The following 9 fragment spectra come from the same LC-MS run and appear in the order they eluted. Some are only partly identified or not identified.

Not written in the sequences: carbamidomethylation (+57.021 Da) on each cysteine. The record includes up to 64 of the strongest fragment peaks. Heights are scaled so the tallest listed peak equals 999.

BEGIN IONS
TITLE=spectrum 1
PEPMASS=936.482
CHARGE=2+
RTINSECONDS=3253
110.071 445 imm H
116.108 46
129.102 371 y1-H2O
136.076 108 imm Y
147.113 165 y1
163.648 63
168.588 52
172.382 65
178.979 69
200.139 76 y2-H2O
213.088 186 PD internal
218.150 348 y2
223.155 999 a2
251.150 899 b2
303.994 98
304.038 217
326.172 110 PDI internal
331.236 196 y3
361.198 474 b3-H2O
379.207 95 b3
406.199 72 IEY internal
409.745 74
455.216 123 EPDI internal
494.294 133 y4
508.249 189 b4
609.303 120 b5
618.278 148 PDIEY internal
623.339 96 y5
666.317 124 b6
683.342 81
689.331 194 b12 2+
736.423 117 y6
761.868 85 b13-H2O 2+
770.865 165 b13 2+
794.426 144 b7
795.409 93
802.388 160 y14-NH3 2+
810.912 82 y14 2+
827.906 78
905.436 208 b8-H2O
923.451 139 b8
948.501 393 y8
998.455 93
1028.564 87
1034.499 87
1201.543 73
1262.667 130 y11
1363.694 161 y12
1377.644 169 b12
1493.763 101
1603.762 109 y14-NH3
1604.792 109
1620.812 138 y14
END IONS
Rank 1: HIQETGKEPDIEYIAK selected as M+1 [99%]
Protein match: RNA polymerase sigma factor SigA (rpoD, A0AAI8MLS5)
Protein's organism: Helicobacter cinaedi
Precursor neutral mass: 1870.949 Da (M+1 peak)
Residues the ladder does not order: H1-I2, P9-D10

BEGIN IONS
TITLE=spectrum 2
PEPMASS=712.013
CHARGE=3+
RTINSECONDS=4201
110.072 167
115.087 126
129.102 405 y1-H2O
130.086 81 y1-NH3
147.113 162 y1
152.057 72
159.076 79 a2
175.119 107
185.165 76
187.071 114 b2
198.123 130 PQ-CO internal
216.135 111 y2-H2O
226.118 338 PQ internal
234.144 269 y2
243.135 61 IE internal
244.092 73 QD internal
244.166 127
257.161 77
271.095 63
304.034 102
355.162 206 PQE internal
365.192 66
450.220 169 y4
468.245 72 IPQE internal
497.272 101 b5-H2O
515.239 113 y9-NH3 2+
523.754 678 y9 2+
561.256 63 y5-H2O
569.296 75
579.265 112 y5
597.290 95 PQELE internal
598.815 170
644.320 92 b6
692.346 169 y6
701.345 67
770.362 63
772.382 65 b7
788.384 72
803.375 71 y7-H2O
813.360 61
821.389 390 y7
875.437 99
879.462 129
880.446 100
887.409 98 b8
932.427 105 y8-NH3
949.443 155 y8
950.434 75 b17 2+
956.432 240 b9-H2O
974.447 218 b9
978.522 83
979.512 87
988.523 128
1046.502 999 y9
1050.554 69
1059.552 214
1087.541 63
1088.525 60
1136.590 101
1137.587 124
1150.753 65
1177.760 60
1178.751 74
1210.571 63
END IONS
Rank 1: ADSKIEQDSIPQELESESK selected as M+1 [99%]
Protein match: Lipoprotein (HCBAA847_1156, A0AAI8MML7)
Protein's organism: Helicobacter cinaedi
Precursor neutral mass: 2133.017 Da (M+1 peak)
Residues the ladder does not order: A1-D2, S3-E6, S16-E17

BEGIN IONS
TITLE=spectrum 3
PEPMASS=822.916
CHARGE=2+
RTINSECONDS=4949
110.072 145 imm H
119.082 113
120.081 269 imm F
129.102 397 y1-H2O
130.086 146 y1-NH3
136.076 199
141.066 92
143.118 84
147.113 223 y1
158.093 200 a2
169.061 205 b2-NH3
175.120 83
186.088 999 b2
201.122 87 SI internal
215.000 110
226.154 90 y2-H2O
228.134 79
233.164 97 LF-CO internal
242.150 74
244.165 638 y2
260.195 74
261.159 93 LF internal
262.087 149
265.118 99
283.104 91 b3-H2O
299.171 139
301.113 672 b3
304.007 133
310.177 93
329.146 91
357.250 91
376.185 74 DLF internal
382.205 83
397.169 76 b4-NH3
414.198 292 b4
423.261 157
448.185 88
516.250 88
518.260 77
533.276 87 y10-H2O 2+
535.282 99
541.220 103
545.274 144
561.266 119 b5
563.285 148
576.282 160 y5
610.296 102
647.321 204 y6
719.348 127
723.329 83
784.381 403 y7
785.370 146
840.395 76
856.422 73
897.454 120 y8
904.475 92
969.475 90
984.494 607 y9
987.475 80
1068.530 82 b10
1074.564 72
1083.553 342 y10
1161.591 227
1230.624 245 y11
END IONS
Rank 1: NADLFVSIHANSMPK selected as M+1 [99%]
Precursor neutral mass: 1643.817 Da (M+1 peak)
Residues the ladder does not order: N1-A2, N11-M13

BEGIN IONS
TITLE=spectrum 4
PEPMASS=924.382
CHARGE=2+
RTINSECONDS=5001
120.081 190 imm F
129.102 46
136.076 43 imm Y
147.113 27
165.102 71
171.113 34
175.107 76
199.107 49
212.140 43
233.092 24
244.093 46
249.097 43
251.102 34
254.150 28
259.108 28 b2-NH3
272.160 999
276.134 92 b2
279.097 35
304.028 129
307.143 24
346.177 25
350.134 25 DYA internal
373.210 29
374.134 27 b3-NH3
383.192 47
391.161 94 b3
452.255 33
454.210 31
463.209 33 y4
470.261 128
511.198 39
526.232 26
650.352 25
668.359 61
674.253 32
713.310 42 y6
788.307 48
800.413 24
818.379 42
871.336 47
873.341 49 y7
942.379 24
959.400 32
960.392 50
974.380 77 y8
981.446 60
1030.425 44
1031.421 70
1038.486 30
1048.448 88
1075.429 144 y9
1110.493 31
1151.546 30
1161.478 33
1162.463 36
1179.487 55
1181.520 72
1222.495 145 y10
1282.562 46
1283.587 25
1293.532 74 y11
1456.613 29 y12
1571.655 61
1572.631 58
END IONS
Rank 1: FQDYAFTTCSYCGAR selected as M+1 [99%]
Protein match: Carbamoyltransferase (hypF, A0AAI8MLP4)
Protein's organism: Helicobacter cinaedi
Precursor neutral mass: 1846.749 Da (M+1 peak)
Residues the ladder does not order: F1-Q2, S10-Y11, C12-R15

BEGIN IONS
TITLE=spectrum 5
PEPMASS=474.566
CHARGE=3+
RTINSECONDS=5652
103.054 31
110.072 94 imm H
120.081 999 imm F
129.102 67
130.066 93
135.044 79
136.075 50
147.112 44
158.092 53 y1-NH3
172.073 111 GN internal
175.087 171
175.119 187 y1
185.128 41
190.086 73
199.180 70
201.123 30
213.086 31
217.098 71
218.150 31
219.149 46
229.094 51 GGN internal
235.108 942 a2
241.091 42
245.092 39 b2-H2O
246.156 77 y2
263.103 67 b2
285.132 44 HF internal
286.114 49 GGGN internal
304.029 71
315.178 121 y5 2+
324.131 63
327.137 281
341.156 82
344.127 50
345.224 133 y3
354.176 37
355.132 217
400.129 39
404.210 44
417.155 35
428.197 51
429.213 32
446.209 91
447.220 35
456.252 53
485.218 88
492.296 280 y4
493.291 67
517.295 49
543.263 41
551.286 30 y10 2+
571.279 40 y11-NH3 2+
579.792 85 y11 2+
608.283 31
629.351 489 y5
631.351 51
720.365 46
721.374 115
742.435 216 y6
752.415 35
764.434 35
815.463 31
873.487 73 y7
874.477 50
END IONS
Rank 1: DFGGGNMLHFVAR selected as M+1 [99%]
Protein match: Ankyrin repeat protein (HCBAA847_0199, A0AAI8QG95)
Protein's organism: Helicobacter cinaedi
Precursor neutral mass: 1420.676 Da (M+1 peak)
Residues the ladder does not order: D1-F2, G4-N6

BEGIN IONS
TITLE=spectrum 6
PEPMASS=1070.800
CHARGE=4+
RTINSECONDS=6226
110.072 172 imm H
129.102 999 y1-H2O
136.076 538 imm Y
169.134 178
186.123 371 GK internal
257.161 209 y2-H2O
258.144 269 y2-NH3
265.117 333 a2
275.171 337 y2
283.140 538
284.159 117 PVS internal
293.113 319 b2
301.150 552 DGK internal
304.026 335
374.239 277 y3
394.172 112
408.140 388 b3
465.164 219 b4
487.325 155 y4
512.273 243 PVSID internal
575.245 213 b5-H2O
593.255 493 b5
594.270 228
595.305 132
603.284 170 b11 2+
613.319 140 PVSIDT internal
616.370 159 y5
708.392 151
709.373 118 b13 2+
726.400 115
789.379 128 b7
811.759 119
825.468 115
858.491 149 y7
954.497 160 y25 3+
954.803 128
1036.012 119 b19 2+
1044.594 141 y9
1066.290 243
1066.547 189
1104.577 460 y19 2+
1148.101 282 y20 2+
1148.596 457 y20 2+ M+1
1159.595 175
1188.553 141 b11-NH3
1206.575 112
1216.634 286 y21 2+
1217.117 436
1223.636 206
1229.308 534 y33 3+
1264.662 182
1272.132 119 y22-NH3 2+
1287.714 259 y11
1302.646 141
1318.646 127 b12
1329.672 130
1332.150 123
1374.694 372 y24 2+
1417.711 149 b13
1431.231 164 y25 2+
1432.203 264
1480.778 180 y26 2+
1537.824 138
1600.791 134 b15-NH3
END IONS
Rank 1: YEDGKPVSIDTIVISTQHSPETQQSHLKDSVIEEIVQK selected as M+2 [99%]
Protein match: S-adenosylmethionine synthase (metK, A0AAI8QG96)
Protein's organism: Helicobacter cinaedi
Precursor neutral mass: 4279.171 Da (M+2 peak)
Residues the ladder does not order: Y1-E2, P6-V7, S8-T11, S15-Q17, P20-L27, K28-D29, S30-V31, I32-E33, Q37-K38

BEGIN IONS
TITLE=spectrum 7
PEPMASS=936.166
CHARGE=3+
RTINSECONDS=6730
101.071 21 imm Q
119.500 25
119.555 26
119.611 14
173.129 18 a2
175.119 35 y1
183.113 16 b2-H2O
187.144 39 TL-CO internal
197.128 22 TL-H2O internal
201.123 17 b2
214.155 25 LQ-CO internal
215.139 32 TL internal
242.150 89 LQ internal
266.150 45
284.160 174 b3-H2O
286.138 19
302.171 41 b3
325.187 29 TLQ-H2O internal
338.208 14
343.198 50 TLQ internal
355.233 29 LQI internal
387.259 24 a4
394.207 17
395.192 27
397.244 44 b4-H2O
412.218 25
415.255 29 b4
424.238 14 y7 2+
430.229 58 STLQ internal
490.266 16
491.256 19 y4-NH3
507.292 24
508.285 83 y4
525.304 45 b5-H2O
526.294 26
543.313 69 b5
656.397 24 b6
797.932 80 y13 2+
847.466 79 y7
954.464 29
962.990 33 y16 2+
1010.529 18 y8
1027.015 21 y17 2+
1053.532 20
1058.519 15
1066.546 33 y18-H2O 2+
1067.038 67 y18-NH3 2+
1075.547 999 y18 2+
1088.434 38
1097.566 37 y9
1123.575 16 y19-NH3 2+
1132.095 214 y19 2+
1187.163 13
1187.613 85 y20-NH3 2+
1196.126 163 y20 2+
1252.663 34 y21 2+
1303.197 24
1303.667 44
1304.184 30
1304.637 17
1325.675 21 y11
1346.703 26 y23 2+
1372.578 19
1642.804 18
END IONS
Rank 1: ISTLQIPQSQDRIEVSYPLEYGIR selected as M+1 [99%]
Protein match: YhcH/YjgK/YiaL family protein (HCBAA847_0991, A0AAI8MMA6)
Protein's organism: Helicobacter cinaedi
Precursor neutral mass: 2805.476 Da (M+1 peak)
Residues the ladder does not order: S9-D11, R12-I13, E14-V15, P18-E20, Y21-I23

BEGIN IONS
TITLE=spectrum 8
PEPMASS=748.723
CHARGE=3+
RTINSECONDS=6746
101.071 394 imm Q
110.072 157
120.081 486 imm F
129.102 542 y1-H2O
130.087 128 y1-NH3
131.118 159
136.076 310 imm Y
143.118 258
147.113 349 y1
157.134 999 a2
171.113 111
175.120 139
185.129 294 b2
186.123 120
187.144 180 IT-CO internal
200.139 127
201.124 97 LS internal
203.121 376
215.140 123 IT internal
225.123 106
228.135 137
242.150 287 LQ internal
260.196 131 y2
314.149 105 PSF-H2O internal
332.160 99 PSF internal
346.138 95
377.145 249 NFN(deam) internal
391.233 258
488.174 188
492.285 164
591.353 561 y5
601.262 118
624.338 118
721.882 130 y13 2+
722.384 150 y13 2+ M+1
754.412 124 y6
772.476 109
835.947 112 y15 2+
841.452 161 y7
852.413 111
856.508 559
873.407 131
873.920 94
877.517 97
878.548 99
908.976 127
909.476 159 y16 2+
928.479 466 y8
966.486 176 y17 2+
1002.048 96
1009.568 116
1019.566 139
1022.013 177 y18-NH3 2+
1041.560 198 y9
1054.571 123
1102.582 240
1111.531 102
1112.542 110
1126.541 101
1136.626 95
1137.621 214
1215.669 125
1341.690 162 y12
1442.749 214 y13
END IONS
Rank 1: ALQNFN(deam)ITGDKLSSYPSFIK [65%]; else ALQN(deam)FNITGDKLSSYPSFIK [35%]
The site of the modification is ambiguous.
Protein match: Aspartate ammonia-lyase (aspA, A0AAI8QH55)
Protein's organism: Helicobacter cinaedi
Precursor neutral mass: 2243.147 Da

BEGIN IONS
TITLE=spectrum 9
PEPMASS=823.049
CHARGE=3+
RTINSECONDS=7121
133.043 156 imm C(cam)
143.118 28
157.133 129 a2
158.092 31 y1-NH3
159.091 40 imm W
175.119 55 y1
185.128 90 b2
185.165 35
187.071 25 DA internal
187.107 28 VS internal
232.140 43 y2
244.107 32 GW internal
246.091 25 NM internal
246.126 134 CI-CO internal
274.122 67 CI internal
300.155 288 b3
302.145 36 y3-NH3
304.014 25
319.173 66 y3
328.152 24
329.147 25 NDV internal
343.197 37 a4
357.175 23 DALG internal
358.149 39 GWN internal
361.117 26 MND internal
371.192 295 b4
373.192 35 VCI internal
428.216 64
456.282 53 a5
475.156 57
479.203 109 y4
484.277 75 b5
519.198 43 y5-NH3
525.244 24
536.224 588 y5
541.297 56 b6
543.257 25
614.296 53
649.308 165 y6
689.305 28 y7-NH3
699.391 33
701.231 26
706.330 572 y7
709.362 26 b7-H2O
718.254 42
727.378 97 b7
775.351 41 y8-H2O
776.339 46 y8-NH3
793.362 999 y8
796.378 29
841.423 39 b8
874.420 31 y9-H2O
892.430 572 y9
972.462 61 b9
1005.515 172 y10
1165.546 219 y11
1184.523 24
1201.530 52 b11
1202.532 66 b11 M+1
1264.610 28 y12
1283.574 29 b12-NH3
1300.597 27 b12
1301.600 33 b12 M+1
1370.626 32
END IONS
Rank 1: AIDALGWNMNDVCIVSGIGCSGR selected as M+2 [75%]; else AIDALGWNMN(deam)DVCIVSGIGCSGR selected as M+1 [15%]
A deamidated peptide is hard to tell from a heavier isotope of the unmodified one.
Protein match: 2-oxoglutarate-acceptor oxidoreductase subunit OorB (oorB, A0ABN0B8A6)
Protein's organism: Helicobacter cinaedi
Precursor neutral mass: 2466.125 Da (M+2 peak)

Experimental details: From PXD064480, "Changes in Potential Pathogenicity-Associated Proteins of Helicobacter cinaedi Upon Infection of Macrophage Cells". The sample is from Helicobacter cinaedi CCUG 18818 = ATCC BAA-847. Experimental condition: strain: ATCC BAA-847. The digestion used trypsin. Recorded on Q Exactive HF.